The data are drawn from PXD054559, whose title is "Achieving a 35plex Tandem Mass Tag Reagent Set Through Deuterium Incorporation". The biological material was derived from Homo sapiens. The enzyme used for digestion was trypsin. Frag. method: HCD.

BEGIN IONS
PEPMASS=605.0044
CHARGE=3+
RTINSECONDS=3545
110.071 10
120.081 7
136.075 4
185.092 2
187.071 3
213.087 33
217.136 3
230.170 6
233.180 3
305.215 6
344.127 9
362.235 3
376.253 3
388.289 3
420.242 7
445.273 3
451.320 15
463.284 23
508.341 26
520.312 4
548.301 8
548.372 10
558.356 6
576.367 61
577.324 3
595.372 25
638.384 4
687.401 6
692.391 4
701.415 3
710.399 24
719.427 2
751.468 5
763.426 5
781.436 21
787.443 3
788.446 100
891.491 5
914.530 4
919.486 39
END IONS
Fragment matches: {"788.446": "b5", "576.367": "b3", "919.486": "b6", "213.087": "internal-PD", "508.341": "y2", "595.372": "y3", "710.399": "y4", "463.284": "b2", "781.436": "y5", "451.320": "y1", "548.372": "a3", "344.127": "internal-PDM", "305.215": "tag ion", "558.356": "b3-H2O", "763.426": "y5-H2O", "891.491": "a6", "692.391": "y4-H2O", "445.273": "b2-H2O", "362.235": "b1", "187.071": "internal-AD", "185.092": "internal-PD-CO"}
Candidate: [+304.2071]-GTIPDMIADSGK[+304.2071]
Confidence in the match: 0.99
Modified residues: a TMTpro tag on the N-terminus and a TMTpro tag on K12
Calculated monoisotopic mass: 1811.9948 Da
Share of listed intensity explained: 83%
Bond coverage: 10 of 11
Protein: NEDD8-activating enzyme E1 regulatory subunit (NAE1, Q13564)
Location: 327-338
Observed mass: 1811.991 Da
Order taken from the database: P4-D5